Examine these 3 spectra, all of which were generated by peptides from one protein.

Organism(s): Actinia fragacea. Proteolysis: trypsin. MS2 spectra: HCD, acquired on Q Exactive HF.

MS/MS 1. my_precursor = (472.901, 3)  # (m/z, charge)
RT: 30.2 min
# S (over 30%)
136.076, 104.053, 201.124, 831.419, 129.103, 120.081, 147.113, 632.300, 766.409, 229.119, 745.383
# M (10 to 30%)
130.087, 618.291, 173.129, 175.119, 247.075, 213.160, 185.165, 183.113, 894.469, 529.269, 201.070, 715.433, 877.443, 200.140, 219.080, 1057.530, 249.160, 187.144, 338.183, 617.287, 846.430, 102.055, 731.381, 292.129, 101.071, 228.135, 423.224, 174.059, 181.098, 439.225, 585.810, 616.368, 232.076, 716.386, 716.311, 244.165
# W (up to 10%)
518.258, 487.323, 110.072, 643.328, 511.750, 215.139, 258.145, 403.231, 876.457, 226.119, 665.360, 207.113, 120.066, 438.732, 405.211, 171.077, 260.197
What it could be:
1. MDLYQTNKFEK (confident)
Fragment assignments:
ion	m/z
y1	147.113
y3	423.224
y5	665.360
y6	766.409
y7	894.469
y8	1057.530
y8(2+)	529.269
y9(2+)	585.810
y10(2+)	643.328
b2	247.075
y1-18	129.103
y1-17	130.087
y2-18	258.145
y3-18	405.211
y7-18	876.457
y7-17	877.443
y7-18(2+)	438.732
y7-17(2+)	439.225
a2	219.080
int DL-28	201.124
int DL	229.119
int YQ	292.129
immonium Q	101.071
immonium E	102.055
immonium M	104.053
immonium F	120.081
immonium Y	136.076

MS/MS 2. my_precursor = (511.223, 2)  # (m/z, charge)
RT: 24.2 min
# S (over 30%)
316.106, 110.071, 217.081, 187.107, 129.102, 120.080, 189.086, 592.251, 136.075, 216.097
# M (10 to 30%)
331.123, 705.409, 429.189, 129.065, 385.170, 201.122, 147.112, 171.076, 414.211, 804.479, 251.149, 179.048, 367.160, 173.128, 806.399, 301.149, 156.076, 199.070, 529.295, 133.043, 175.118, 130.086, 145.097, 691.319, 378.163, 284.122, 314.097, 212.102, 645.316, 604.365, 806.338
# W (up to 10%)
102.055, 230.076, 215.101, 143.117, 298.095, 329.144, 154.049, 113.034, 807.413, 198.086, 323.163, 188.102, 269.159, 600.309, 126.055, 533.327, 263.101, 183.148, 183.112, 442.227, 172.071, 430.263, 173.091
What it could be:
1. TNDVYLHC[Carbamidomethyl] (confident)
Fragment assignments:
ion	m/z
y1	179.048
y2	316.106
y3	429.189
y4	592.251
y5	691.319
y6	806.338
b2	216.097
b3	331.123
y2-18	298.095
b2-18	198.086
b2-17	199.070
b3-17	314.097
a2	188.102
int NDV	329.144
int DVY	378.163
int YLH	414.211
immonium H	110.071
immonium C(cam)	133.043
immonium Y	136.075

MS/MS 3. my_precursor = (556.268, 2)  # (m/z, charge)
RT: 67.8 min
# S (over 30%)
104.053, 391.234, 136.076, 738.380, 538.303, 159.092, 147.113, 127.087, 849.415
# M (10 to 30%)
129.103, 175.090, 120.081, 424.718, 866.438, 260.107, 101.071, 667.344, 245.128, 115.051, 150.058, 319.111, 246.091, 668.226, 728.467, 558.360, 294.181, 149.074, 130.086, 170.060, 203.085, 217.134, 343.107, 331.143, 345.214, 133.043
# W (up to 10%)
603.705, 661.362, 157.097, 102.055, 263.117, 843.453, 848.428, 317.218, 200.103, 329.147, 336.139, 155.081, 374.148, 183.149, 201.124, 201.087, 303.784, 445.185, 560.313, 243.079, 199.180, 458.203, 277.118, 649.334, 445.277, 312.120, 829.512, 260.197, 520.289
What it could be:
1. [Carbamyl]-AMQAEFPFK (probable)
Fragment assignments:
ion	m/z
y1	147.113
y2	294.181
y3	391.234
y4	538.303
y5	667.344
y6	738.380
y7	866.438
b1	115.051
b2	246.091
b3	374.148
b4	445.185
y1-18	129.103
y1-17	130.086
y4-18	520.289
y5-18	649.334
y7-18	848.428
y7-17	849.415
y7-18(2+)	424.718
int QA	200.103
int AE	201.087
int FP-28	217.134
int FP	245.128
int MQ	260.107
int EF	277.118
int QAE	329.147
int MQA	331.143
immonium Q	101.071
immonium E	102.055
immonium M	104.053
immonium F	120.081

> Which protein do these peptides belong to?
ZP domain-containing protein-like (LOC116286477, A0A6P8H8V9, Actinia tenebrosa).

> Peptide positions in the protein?
AMQAEFPFK (134-142), MDLYQTNKFEK (177-187), TNDVYLHC (275-282).

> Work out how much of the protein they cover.
Out of 392 residues, 28; that is 7%.